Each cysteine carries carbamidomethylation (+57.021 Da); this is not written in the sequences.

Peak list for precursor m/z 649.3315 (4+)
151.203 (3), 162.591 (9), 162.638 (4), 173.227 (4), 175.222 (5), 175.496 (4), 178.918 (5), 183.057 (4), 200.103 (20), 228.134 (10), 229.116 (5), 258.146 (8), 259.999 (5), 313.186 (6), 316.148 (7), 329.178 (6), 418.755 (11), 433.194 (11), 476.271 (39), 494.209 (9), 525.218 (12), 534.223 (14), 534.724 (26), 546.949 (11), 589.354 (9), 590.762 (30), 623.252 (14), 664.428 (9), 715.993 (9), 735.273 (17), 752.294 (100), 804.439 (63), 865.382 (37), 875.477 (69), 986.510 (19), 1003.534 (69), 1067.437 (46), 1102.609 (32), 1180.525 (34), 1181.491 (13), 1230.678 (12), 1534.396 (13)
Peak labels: {"internal AQ": 200.103, "internal QV": 228.134, "internal DL": 229.116, "y2-H2O": 258.146, "internal LAQ": 313.186, "internal ISD": 316.148, "b7++": 433.194, "y4": 476.271, "b4": 494.209, "b9-H2O++": 525.218, "b9++": 534.223, "y5": 589.354, "b10++": 590.762, "b5": 623.252, "b6-NH3": 735.273, "b6": 752.294, "y7": 804.439, "b7": 865.382, "y8": 875.477, "y9-NH3": 986.510, "y9": 1003.534, "b9": 1067.437, "y10": 1102.609, "b10": 1180.525, "y11": 1230.678}
Ranked matches:
- NNHQEEISDLLAQVQASQITVEK: 0.99
Modifications: none | Molecular formula: C109H180N32O41 | Bonds covered: 13 of 22 | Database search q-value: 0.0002 | Observed mass: 2593.297 Da | Order not fixed by the main ion series: N1-Q4, S8-D9, L11-A12, S17-Q18, T20-K23

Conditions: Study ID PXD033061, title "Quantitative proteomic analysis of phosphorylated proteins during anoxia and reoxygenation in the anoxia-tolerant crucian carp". Organism of origin: Carassius carassius. Experimental condition: material: brain; extract: phosphopeptides (TiO2 enrichment). Protein cleavage by trypsin. Acquired on Q Exactive.